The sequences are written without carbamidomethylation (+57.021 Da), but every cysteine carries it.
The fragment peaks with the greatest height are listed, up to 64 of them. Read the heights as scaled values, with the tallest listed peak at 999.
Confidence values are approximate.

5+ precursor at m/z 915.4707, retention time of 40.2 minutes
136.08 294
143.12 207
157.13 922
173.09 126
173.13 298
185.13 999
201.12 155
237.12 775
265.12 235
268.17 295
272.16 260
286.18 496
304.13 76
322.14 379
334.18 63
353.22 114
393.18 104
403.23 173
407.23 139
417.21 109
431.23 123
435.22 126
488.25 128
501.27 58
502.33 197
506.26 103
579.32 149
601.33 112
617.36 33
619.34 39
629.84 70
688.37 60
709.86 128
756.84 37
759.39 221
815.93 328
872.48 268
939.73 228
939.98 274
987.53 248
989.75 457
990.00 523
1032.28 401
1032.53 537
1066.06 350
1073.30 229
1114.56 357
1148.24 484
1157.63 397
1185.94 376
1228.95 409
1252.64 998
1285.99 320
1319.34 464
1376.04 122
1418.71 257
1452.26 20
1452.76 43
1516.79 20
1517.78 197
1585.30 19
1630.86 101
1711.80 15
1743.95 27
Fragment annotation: y4 502.33; y5 +D 617.36; y9 1157.63; y9(2+) 579.32; y10(2+) +T 629.84; y11 +C 1418.71; y11(2+) 709.86; y12 +V 1517.78; y12(2+) 759.39; y13 +I 1630.86; y13(2+) 815.93; y14 +I 1743.95; y14(2+) 872.48; y18(2+) 1066.06; y24(2+) 1452.26; b2 +LA 185.13; b3 +T 286.18; b5 +YG 506.26; b6 +I 619.34; b3-H2O 268.17; b4-H2O 431.23; b5-H2O 488.25; b6-H2O 601.33; a2 157.13; int(GIT) 272.16; int(TYG-H2O) 304.13; int(TYG) 322.14; int(YGI) 334.18; int(ATYG) 393.18; int(TYGI) 435.22; imm. Y 136.08; y24(2+)+i 1452.76
Proposed peptides: {"LATYGITVAELTGDHQLCKEEISATQIIVCTPEKWDIITR": "90%"}
Molecular formula: C201H326N52O65S2
Monoisotopic mass: 4572.3244 Da
Mass error: -1.6 ppm
Explained intensity: 45%
Cleavages seen: 14 of 39
Protein match: U5 small nuclear ribonucleoprotein 200 kDa helicase (SNRNP200, O75643)
Observed mass: 4572.317 Da

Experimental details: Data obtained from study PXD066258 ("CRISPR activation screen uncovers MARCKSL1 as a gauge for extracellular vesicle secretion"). The biological material was derived from Homo sapiens. The sample was digested using trypsin. Tandem mass spectra were obtained by HCD.